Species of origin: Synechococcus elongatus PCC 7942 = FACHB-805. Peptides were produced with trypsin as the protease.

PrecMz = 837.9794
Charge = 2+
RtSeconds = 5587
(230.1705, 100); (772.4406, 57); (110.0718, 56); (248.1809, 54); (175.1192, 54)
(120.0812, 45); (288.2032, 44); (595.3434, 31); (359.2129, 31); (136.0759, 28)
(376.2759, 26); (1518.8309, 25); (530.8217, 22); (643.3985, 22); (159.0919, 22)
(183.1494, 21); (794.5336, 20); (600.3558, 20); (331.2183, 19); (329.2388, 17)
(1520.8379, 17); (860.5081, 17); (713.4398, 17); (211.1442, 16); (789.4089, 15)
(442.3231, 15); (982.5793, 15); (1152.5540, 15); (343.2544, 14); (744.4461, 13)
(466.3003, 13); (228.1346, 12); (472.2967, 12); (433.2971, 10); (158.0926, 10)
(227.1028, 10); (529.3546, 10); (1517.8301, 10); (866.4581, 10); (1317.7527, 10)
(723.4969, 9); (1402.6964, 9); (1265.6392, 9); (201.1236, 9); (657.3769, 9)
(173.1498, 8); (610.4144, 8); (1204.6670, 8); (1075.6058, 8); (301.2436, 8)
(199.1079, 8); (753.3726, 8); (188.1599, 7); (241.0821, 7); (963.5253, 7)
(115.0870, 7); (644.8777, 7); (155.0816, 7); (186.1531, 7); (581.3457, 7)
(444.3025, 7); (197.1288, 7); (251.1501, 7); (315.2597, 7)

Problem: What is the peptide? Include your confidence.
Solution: (+229.16)-ELQLFWQAIAAR
Match probability: 99%

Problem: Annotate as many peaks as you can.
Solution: y1 (175.1192); y9 (1075.6058); b1 (359.2129); b2 (472.2967); b3 (600.3558); b4 (713.4398); b5 (860.5081); y1-NH3 (158.0926); a1 (331.2183); a2 (444.3025); imm. F (120.0812); imm. W (159.0919); intact tag (230.1705)
Likely also present: (+229.16)-VLSNEPLVQEGGIGVVQHLTFDISEGDLR, 4+, precursor 838.45. Ions: y2 (288.2032); b2 (442.3231); b3 (529.3546); b4 (643.3985); b5 (772.4406); y7 (789.4089); b7 (982.5793); y10 (1152.5540); y11 (1265.6392); y12 (1402.6964)